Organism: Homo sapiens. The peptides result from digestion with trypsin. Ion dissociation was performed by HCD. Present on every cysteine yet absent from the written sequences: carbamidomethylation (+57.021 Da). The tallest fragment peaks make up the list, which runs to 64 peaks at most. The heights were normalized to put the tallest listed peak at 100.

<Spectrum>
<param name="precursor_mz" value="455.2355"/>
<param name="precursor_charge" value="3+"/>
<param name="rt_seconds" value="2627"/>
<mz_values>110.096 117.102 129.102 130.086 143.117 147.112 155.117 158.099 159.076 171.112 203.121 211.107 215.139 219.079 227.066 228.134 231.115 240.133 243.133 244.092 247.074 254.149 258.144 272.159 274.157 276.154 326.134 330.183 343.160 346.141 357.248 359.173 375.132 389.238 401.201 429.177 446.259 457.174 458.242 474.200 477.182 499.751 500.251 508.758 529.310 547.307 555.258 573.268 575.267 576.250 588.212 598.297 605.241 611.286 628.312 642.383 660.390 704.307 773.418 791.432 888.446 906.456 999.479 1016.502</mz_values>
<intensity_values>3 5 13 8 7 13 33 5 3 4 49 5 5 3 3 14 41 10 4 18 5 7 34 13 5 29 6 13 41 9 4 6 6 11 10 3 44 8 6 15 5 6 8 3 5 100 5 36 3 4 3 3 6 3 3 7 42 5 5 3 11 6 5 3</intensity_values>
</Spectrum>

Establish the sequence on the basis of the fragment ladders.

The 3+ precursor at m/z 455.2355 corresponds to a neutral mass of 1362.685 Da.

The y series is read from the C-terminus and starts from water plus a proton (19.018):
y1 147.112: +128.094 = K
y2 276.154: +129.042 = E
y3 389.238: +113.084 = L/I
y4 446.259: +57.021 = G
y5 547.307: +101.048 = T
y6 660.390: +113.083 = L/I
y7 791.432: +131.042 = M
y8 906.456: +115.024 = D
Delta mass, final y ion to intact peptide (MH+): 457.24 = residues left unassigned

b-ion series, N-terminus onward, starting at 1.007 (a proton):
b2 231.115: +230.108 = a gap (could be E + T, or M + V, in either order)
b3 330.183: +99.068 = V
b4 458.242: +128.059 = Q
b5 573.268: +115.026 = D
b6 704.307: +131.039 = M

Putting the steps together: [230.108 Da]VQDMLTGLEK. This is not a full sequence. Read L as L or I.

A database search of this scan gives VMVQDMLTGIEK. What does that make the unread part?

230.108 = VM (calculated 230.109)
Calculated mass 1362.689 Da; observed 1362.685 Da.

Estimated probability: 0.99
Matched peaks: y1-H2O 129.102, y1-NH3 130.086, internal-GI-CO 143.117, y1 147.112, internal-TG 159.076, internal-GI 171.112, a2 203.121, internal-LT 215.139, internal-DM-CO 219.079, internal-VQ 228.134, b2 231.115, internal-IE 243.133, internal-QD 244.092, internal-DM 247.074, internal-LTG-H2O 254.149, y2-H2O 258.144, internal-LTG 272.159, y5^2 274.157, y2 276.154, b3 330.183, internal-VQD 343.160, internal-MVQ 359.173, internal-QDM 375.132, y3 389.238, internal-TGIE 401.201, y4 446.259, b4 458.242, internal-MVQD 474.200, y9-H2O^2 508.758, y5 547.307, b5-H2O 555.258, b5 573.268, y6-H2O 642.383, y6 660.390, b6 704.307, y7-H2O 773.418, y7 791.432, y8-H2O 888.446, y8 906.456, y9-H2O 1016.502